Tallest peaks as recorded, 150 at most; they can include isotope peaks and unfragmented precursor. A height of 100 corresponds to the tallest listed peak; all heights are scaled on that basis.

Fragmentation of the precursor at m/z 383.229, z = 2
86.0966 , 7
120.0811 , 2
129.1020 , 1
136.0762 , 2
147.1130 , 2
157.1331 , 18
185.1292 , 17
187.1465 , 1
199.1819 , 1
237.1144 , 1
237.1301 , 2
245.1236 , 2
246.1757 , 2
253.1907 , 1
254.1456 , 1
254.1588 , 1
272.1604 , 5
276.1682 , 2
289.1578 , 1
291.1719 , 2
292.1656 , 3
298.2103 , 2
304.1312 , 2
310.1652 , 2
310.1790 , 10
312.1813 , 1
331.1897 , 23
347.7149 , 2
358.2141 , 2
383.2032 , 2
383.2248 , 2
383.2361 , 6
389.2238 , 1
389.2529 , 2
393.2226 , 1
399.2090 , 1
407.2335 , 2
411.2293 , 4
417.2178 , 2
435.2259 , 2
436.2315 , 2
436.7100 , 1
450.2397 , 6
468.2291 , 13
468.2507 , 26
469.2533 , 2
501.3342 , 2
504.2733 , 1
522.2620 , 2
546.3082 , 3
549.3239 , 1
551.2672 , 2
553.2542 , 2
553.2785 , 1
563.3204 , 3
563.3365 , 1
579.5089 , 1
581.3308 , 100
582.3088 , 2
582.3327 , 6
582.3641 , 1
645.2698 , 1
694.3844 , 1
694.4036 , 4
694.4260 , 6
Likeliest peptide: ALLGTYK (secure, 99%)
Molecular formula: C36H60N8O10; Monoisotopic mass: 764.4432 Da; Share of listed intensity explained: 68%; Bond coverage: 6 of 6; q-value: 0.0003; Protein's organism: Homo sapiens; Neutral mass: 764.443 Da
Interpreted peaks: 86.0966 is immonium L/I | 129.1020 is y1-H2O | 136.0762 is immonium Y | 147.1130 is y1 | 157.1331 is a2 | 185.1292 is b2 | 272.1604 is internal LGT | 291.1719 is y5^2 | 292.1656 is y2-H2O | 298.2103 is b3 | 310.1790 is y2 | 347.7149 is y6^2 | 393.2226 is y3-H2O | 411.2293 is y3 | 435.2259 is internal LGTY | 450.2397 is y4-H2O | 468.2507 is y4 | 469.2533 is y4 M+1 | 563.3204 is y5-H2O | 581.3308 is y5 | 582.3327 is y5 M+1 | 694.4036 is y6

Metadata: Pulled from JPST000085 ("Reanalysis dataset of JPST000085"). This sample is of Homo sapiens origin. Sample conditions: strain: 585A1 induced pluripotent stem cell line; material: cells. Digestion protease: trypsin. Instrument | TripleTOF 5600.